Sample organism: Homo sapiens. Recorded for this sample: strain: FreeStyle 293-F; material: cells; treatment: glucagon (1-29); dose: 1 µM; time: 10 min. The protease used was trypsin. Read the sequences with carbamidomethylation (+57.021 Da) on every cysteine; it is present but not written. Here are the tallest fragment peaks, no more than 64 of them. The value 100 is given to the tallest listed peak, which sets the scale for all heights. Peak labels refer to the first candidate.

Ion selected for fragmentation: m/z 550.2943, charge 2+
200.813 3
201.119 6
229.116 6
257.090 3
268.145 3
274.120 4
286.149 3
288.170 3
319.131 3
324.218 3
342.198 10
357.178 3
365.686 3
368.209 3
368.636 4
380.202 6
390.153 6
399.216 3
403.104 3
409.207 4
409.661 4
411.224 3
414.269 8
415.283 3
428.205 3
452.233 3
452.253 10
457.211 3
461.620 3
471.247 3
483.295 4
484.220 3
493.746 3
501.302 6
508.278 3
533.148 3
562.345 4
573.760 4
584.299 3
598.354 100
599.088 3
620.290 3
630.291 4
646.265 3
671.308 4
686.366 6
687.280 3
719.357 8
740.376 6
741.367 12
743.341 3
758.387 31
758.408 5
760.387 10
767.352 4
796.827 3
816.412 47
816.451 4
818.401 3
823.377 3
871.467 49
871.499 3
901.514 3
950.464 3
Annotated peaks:
b2: 229.116
int(LC): 274.120
b3: 342.198
y4: 414.269
y5-H2O: 483.295
b4-H2O: 484.220
y5: 501.302
y6: 598.354
y7-H2O: 740.376
y7-NH3: 741.367
b7: 743.341
y7: 758.387
y8: 871.467
Shortlist:
#1 DILCPSGPIK, probability 99%
Modified residues: only the fixed ones | Theoretical neutral mass: 1098.5743 Da | Precursor error: -0.3 ppm | Matched intensity: 51% | Bonds covered: 6 of 9 | Protein match: Beta-galactosidase (GLB1, P16278) | Position in protein: 390-399 | Taxon: Homo sapiens | Termini: one end was not made by the enzyme